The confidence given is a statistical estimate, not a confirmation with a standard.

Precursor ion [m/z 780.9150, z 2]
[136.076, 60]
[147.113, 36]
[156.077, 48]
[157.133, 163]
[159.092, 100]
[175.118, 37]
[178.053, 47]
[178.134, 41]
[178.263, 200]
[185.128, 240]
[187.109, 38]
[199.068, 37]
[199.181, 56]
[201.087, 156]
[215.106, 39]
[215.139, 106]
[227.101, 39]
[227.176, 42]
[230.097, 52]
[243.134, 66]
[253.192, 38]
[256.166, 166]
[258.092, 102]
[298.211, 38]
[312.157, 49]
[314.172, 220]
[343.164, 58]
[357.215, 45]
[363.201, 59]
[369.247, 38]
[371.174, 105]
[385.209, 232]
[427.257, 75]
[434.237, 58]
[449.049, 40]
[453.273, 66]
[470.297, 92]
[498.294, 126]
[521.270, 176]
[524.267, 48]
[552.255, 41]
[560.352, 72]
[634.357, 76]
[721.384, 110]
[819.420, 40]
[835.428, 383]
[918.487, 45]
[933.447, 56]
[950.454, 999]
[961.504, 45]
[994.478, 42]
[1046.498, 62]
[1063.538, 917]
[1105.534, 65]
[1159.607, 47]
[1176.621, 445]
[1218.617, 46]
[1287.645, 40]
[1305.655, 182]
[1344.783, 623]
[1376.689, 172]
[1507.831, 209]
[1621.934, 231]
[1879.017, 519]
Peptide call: ALAELIDNSLSATSR
Estimated probability: 99%
PTMs: none | Monoisotopic mass: 1559.8155 Da | Mass error: -0.0 ppm | Bond coverage: 12 of 14 | Stretches of unproven order: A1-L2, T13-S14
Fragment ions: 175.118 = y1 | 363.201 = y3 | 434.237 = y4 | 521.270 = y5 | 634.357 = y6 | 721.384 = y7 | 835.428 = y8 | 950.454 = y9 | 1063.538 = y10 | 1176.621 = y11 | 1305.655 = y12 | 1376.689 = y13 | 185.128 = b2 | 256.166 = b3 | 385.209 = b4 | 498.294 = b5 | 1046.498 = y10-NH3 | 1159.607 = y11-NH3 | 1287.645 = y12-H2O | 157.133 = a2 | 357.215 = a4 | 470.297 = a5 | 199.181 = int(LI-CO) | 201.087 = int(AE) | 215.139 = int(EL-CO) | 227.176 = int(LI) | 243.134 = int(EL) | 314.172 = int(LAE) | 343.164 = int(IDN) | 427.257 = int(LAEL)

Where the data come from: The specimen is from Mus musculus. Recorded for this sample: strain: EGFP-SSC cell line; material: spermatogonial stem cell lysate; treatment: H3K9me2 peptide bait; time: 48 h differentiation co-culture; extract: biotin-streptavidin peptide pull-down, on-bead digest. Digested with trypsin. Instrument of acquisition: Orbitrap Fusion Lumos. Multiply charged fragments may be listed at their singly charged m/z, since the data were charge-deconvoluted.